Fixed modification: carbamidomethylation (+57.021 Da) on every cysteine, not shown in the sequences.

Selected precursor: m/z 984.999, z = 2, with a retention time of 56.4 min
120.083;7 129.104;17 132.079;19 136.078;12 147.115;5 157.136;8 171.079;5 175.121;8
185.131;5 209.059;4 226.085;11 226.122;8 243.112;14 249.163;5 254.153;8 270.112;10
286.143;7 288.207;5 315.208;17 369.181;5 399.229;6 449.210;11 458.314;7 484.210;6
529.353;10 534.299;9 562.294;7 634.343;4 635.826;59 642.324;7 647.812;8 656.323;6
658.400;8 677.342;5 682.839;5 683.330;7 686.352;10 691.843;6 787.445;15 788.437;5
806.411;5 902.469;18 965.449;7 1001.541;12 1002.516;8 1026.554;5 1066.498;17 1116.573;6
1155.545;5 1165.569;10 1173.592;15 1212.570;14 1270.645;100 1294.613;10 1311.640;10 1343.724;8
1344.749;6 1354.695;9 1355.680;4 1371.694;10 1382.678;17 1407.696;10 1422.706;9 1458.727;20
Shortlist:
1. IYDGILEVTSEDALGM(ox)AR, 0.90
Molecular formula: C84H137N21O31S
Matched intensity: 17%
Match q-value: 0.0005
Source protein: Cysteine synthase (cysK, A0AAW8R609)
Protein positions: 237-254
Protein's organism: Carnobacterium divergens
Peak identities:
* 175.121 = y1
* 634.343 = y6
* 965.449 = y9
* 1066.498 = y10
* 1165.569 = y11
* 1294.613 = y12
* 647.812 = y12++
* 1407.696 = y13
* 449.210 = b4
* 562.294 = b5
* 249.163 = a2
* 534.299 = a5
* 136.078 = immonium Y

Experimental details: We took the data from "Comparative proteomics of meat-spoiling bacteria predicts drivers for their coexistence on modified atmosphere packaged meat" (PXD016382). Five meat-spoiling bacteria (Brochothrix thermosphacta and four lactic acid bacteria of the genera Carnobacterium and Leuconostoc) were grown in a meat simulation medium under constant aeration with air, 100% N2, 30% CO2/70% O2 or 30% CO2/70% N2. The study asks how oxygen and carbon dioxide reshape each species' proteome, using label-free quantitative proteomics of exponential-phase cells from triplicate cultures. Conditions of this sample: material: bacterial cells; medium: meat simulation medium; time: exponential growth phase. Proteins were proteolysed with trypsin. For these measurements the instrument was Q Exactive HF-X and fragmentation was done by HCD.